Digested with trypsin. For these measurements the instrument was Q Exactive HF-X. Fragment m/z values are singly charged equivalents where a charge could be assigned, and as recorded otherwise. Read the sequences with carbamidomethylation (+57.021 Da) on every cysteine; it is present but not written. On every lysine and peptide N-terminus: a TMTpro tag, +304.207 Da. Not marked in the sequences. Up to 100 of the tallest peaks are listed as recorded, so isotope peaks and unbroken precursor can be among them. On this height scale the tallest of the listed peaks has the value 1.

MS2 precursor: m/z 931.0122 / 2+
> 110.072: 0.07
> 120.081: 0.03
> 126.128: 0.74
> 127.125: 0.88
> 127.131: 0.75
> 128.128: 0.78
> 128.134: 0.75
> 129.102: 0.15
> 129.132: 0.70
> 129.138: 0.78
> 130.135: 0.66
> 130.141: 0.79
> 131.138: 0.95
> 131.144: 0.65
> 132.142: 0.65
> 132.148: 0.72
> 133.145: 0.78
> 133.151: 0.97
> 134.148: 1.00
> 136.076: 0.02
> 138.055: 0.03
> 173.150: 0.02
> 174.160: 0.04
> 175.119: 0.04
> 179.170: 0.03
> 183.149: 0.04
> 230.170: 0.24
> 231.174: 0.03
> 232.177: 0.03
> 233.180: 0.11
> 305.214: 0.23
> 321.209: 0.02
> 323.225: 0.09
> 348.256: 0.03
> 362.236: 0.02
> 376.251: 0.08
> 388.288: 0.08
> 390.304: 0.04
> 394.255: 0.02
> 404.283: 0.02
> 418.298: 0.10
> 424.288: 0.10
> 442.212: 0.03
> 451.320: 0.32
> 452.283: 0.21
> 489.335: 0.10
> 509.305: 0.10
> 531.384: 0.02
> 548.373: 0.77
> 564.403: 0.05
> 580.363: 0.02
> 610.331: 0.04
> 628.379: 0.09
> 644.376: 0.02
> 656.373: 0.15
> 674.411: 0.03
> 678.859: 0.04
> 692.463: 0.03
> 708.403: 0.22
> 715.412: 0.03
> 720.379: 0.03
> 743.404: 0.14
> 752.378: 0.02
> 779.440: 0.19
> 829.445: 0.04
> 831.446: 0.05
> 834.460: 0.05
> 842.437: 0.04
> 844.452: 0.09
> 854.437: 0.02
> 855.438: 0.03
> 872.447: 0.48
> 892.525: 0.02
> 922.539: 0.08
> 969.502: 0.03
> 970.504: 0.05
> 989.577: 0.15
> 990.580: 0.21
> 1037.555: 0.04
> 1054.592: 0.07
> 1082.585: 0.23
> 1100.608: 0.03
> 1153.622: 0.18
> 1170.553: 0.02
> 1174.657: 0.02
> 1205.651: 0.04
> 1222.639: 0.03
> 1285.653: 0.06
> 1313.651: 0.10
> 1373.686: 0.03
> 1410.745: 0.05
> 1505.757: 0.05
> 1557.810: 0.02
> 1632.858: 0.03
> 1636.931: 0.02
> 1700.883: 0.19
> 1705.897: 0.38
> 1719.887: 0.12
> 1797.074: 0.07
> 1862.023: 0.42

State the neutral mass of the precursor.
The expression (m/z − 1.00728) × 2 evaluates to 1860.010 Da.

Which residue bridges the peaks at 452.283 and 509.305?
A difference of 57.022 is observed; it matches glycine (G), residue mass 57.021.

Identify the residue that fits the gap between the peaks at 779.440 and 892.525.
For a gap of 113.085, the match is leucine or isoleucine (L/I), with residue mass 113.084.

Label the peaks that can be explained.
134.148	tag reporter
133.151	tag reporter
131.138	tag reporter
127.125	tag reporter
130.141	tag reporter
129.138	tag reporter
133.145	tag reporter
128.128	tag reporter
548.373	y2
128.134	tag reporter
127.131	tag reporter
126.128	tag reporter
132.148	tag reporter
129.132	tag reporter
130.135	tag reporter
131.144	tag reporter
132.142	tag reporter
872.447	b5
451.320	y1
305.214	tag ion
1082.585	b7
708.403	y3
452.283	b1
779.440	y4
1153.622	b8
656.373	b3
989.577	y6
743.404	b4
509.305	b2
1313.651	b9
424.288	a1
628.379	a3
844.452	a5
1054.592	a7
1285.653	a9
1205.651	y8
120.081	imm. F
969.502	b6
1100.608	y7-H2O
442.212	internal PIAC
715.412	a4
854.437	b5-H2O
892.525	y5

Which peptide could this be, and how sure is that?
  FGFSEPIACPK, 99%

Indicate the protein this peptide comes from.
E1 ubiquitin-activating enzyme (UBA1, A0A9F5IFX0), residues 935 to 945.

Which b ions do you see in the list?
b1, b2, b3, b4, b5, b6, b7, b8 and b9.

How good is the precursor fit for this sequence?
Compared with the calculated m/z (931.0123), the error amounts to -0.1 ppm.

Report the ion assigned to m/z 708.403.
Assignment for m/z 708.403: y3, i.e. the last 3 residues (CPK), charge 1+.